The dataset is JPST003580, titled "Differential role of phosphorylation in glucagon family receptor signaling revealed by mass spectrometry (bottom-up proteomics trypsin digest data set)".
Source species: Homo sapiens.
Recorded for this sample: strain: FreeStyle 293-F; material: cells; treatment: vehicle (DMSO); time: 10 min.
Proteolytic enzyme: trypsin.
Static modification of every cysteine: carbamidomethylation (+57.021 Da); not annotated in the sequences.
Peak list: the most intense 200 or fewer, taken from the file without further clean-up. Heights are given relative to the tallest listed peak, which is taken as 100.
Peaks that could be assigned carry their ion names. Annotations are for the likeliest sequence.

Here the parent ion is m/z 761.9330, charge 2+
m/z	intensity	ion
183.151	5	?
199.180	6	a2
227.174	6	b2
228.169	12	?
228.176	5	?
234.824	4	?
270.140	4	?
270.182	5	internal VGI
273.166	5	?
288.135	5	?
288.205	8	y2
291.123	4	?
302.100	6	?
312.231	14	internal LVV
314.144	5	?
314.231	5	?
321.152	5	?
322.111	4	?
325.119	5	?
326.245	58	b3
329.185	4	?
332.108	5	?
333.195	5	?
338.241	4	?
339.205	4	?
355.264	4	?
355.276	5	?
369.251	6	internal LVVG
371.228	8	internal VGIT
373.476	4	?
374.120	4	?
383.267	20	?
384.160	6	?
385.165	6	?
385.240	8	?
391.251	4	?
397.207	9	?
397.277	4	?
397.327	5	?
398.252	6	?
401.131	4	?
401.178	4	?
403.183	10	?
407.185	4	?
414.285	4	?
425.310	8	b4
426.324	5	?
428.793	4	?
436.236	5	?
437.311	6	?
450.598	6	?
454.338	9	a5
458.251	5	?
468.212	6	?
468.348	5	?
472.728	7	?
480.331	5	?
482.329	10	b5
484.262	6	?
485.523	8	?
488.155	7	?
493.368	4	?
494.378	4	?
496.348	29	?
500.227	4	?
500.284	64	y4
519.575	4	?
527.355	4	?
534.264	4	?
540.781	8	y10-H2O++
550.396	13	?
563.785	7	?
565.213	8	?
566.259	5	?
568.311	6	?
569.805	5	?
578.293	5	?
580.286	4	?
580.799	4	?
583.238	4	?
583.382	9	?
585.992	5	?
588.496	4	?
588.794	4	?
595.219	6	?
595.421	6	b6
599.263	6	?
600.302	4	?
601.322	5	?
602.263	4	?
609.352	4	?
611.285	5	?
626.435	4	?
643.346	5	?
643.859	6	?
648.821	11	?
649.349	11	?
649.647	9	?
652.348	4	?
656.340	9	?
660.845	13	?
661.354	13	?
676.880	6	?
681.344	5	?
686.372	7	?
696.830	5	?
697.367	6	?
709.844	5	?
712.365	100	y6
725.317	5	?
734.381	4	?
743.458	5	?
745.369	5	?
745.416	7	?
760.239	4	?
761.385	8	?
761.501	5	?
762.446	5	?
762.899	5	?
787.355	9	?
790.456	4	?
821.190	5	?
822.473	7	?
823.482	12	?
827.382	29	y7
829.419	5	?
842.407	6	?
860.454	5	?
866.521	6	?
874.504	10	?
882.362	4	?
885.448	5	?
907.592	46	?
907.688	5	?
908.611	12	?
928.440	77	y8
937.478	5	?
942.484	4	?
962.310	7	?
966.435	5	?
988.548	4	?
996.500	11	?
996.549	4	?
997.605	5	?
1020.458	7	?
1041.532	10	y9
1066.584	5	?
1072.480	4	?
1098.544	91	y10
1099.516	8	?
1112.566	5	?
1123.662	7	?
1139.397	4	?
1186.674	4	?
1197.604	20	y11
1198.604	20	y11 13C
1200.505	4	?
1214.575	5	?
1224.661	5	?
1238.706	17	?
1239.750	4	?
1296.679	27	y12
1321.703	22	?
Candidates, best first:
* LLVVGITDPDPDIR (0.99)
Formula: C68H115N17O22
Share of listed intensity explained: 39%
Cleavages seen: 9 of 13